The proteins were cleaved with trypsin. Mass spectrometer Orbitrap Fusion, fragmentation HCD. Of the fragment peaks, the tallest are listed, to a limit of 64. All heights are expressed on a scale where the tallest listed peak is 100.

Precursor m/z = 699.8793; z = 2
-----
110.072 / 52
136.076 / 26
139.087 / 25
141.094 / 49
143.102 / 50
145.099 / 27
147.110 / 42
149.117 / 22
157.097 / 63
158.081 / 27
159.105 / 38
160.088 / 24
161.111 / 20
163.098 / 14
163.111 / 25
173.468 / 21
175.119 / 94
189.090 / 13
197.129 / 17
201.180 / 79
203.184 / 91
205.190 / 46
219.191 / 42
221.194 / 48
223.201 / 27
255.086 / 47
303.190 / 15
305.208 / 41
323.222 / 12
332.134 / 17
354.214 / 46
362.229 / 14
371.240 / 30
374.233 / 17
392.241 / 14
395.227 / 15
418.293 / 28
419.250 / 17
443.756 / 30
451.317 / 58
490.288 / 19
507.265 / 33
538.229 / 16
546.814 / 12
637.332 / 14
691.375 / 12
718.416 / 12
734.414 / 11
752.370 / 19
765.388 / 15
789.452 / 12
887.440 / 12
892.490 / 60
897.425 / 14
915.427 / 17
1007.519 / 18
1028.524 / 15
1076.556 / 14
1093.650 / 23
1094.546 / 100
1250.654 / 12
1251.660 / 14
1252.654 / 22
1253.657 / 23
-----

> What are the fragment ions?
y1+ 175.12, y3+ 371.24, y6+ 734.41, y8+ 892.49, y9+ 1007.52, b1+ 392.24, b2+ 507.27, b5+ 752.37, b6+ 915.43, b7+ 1028.52, y3-NH3+ 354.21, b6-H2O+ 897.43, a6+ 887.44, precursor-NH3++ 691.38, imm Y 136.08

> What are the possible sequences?
(+304.21)-SN(+0.98)SASYIPVR
Conf.: 0.99

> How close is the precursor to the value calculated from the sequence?
Theoretical m/z 699.8802; mass error -1.2 ppm.

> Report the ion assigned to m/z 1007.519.
The m/z 1007.519 peak is y9+, meaning the last 9 residues (NSASYIPVR), charge 1+.

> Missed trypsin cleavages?
Zero.